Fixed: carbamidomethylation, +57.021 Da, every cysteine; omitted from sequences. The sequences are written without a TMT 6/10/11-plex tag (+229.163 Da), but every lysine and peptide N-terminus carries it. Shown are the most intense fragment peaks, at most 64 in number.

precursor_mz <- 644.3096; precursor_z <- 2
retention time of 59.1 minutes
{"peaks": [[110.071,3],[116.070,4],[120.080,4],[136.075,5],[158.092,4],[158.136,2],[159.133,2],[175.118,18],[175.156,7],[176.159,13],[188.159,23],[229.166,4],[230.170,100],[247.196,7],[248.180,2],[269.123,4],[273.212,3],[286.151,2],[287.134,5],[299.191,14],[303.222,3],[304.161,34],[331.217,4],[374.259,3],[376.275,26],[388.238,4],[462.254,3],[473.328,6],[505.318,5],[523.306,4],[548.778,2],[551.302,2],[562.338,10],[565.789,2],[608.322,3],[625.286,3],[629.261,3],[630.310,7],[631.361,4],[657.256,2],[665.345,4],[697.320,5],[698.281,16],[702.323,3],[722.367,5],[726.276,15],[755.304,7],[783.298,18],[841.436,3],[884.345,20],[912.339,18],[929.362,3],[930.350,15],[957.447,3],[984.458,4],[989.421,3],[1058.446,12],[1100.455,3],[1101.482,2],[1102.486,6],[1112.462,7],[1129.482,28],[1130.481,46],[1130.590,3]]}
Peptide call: TGYGGGFN[+0.9840]ER, very strong
Mods: deamidation on N8
Molecular formula: C53[13C]4H83N14[15N]O19
Calculated monoisotopic mass: 1286.6094 Da
Mass error: -3.7 ppm
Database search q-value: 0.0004
Organism: Homo sapiens
Order not shown by the fragments: F7-N8
Marked peaks: F immonium 120.080, Y immonium 136.075, y1-NH3 158.092, y1 175.118, tag ion 230.170, y2-H2O 286.151, y2-NH3 287.134, a1 303.222, y2 304.161, b1 331.217, b2 388.238, a3 523.306, b3 551.302, b4 608.322, b5 665.345, b6 722.367, b8 984.458

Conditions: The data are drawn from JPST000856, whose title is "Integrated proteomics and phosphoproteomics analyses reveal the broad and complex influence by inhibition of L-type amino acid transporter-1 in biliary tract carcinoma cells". Taxon: Homo sapiens. Four biliary tract cancer cell lines were treated with the LAT1-specific inhibitor JPH203 to examine changes in protein expression and phosphorylation signalling. Treated and control samples of each cell line were labelled with tandem mass tags and analysed as whole proteome and as IMAC-enriched phosphoproteome, each labelled set split into several fractions. Experimental condition: strain: KKU-213; material: biliary tract cancer cells; extract: whole proteome. Digestion: trypsin. Instrument: Q Exactive.